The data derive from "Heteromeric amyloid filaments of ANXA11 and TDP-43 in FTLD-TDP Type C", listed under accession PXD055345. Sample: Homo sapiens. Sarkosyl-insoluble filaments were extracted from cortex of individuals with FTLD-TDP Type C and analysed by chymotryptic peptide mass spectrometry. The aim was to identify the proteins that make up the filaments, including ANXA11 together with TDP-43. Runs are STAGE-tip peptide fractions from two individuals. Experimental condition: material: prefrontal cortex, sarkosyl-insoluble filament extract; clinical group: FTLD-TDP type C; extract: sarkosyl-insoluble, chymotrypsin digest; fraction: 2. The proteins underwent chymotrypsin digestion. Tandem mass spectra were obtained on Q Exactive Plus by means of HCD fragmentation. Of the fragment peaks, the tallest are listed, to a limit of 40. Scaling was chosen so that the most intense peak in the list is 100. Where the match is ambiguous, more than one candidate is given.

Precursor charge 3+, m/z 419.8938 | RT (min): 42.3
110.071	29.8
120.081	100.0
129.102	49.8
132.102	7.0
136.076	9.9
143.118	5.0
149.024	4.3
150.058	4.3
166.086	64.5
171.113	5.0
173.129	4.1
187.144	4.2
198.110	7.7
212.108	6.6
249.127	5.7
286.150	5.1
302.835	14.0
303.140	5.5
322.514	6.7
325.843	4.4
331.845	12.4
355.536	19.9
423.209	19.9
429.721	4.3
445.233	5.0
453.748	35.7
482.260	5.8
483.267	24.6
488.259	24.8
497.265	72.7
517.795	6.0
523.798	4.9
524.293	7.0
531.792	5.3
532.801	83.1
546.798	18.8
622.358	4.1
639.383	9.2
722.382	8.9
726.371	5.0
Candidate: REHLVRDSVF
Confidence: firm, 99%
Alternatives: none
Elemental formula: C55H88N18O16
Theoretical neutral mass: 1256.6626 Da
Matched intensity: 54%
Bonds covered: 6 of 9
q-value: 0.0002
Taxon: Homo sapiens
Measured neutral mass: 1256.660 Da
Stretches of unproven order: R1-E2, V5-D7
Marked peaks:
110.071,Imm-H
120.081,Imm-F
166.086,y1
212.108,b3^2+
286.150,b2
423.209,b3
445.233,b7-17^2+
453.748,b7^2+
488.259,b8-18^2+
497.265,b8^2+
546.798,b9^2+
722.382,y6